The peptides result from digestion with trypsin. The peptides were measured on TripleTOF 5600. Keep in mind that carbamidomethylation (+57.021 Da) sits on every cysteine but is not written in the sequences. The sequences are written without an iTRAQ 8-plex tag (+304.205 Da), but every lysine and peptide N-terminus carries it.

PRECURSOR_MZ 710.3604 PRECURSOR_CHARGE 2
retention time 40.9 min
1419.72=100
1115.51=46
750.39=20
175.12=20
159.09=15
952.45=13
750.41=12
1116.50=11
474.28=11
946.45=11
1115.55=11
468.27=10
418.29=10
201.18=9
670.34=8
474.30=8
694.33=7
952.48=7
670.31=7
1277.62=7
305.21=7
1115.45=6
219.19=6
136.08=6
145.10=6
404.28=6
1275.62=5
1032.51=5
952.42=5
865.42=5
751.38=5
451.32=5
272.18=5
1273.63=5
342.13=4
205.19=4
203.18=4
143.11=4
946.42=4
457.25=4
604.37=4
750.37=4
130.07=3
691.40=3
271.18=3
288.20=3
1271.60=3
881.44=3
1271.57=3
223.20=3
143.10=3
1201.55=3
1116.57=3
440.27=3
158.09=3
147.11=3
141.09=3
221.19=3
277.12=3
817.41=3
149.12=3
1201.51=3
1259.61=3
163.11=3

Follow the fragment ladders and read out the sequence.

Converting the precursor at m/z 710.3604 (2+) to neutral mass gives 1418.706 Da.

y series, read from the C-terminus, beginning at water plus a proton (19.018):
y1 175.12: +156.10 = R
y2 288.20: +113.08 = L/I
y3 474.28: +186.08 = W
y5 750.39: +276.11 = a gap (could be E + F, in either order)
y6 865.42: +115.03 = D
y7 952.45: +87.03 = S
Taking the last y ion from MH+ leaves 467.26 = Y with the terminal +304.21

The b ions, taken from the N-terminus, build up from a proton (1.007):
b1 468.27: +467.26 = Y with the terminal +304.21
b3 670.34: +202.07 = a gap (could be A + M, or D + S, in either order)
b4 817.41: +147.07 = F
b5 946.45: +129.04 = E
Final b -> MH+ less water: 455.25 = a gap of unknown composition

The spectrum matches YSDFEWLR, whose calculated mass is 1418.714 Da. The steps do not tell L from I, so the letters chosen there are not shown by the ladders.

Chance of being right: 99%
Fragment matches: immonium Y (136.08), y(1)-NH3 (158.09), immonium W (159.09), y(1) (175.12), y(2)-NH3 (271.18), y(2) (288.20), whole tag (305.21), a(1) (440.27), b(1) (468.27), y(3) (474.28), b(3) (670.34), y(5) (750.39), b(4) (817.41), y(6) (865.42), b(5) (946.45), y(7) (952.45), precursor (1419.72)